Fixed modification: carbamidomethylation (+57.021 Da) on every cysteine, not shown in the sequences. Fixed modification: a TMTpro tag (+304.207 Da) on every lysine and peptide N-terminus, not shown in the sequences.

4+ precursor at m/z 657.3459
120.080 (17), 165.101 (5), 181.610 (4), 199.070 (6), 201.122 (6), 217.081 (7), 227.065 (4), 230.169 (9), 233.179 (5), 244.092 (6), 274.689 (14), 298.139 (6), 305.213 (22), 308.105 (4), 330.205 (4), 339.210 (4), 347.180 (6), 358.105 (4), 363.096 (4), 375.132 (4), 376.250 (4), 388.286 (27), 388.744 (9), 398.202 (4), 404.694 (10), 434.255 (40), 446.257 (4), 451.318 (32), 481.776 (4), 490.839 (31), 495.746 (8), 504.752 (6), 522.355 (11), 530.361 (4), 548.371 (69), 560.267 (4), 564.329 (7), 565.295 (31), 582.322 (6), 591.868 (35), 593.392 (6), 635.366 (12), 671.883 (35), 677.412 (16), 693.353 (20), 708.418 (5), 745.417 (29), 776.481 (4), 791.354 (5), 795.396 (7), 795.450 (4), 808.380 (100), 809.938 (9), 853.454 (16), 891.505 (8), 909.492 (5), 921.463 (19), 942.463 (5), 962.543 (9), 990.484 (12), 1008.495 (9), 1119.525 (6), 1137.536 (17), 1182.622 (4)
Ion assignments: b_4 808.38, y_2 548.37, b_1 434.26, y_5^2 591.87, y_6^2 671.88, y_1 451.32, b_2 565.30, y_3^2 490.84, y_7^2 745.42, whole tag 305.21, b_3 693.35, b_5 921.46, immonium F 120.08, b_7 1137.54, y_9^2 853.45, y_2^2 274.69, b_6-H2O 990.48, SDK internal 635.37, y_8^2 809.94, b_6 1008.50, SE internal 217.08, CSDK internal 795.40, QD internal 244.09, LS internal 201.12, SE-H2O internal 199.07, b_7-H2O 1119.53, b_4-NH3 791.35, y_2-H2O 530.36, FC internal 308.11, CSD internal 363.10, MQD internal 375.13
First choice: EMQDLSEFCSDKPK [99%]
Modifications: only the fixed ones | Monoisotopic mass: 2625.3600 Da | Mass error: -2.1 ppm | Share of listed intensity explained: 74% | Protein: PAT complex subunit CCDC47 (CCDC47, Q96A33) | Organism: Homo sapiens | Observed mass: 2625.354 Da | Residues the ladder does not order: S10-D11

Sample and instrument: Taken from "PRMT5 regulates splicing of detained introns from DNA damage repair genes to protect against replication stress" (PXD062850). Sample source (organism): Homo sapiens. The study asks why Merkel cell carcinoma cells are sensitive to PRMT5 inhibition. Cells were treated with a PRMT5 inhibitor for 4, 8 or 12 days and profiled by multiplexed TMT proteomics, alongside CRISPR screening and transcriptome analysis of detained intron splicing. Experimental condition: material: Merkel cell carcinoma cells. The proteins were cleaved with trypsin. Setup: Orbitrap Eclipse, HCD.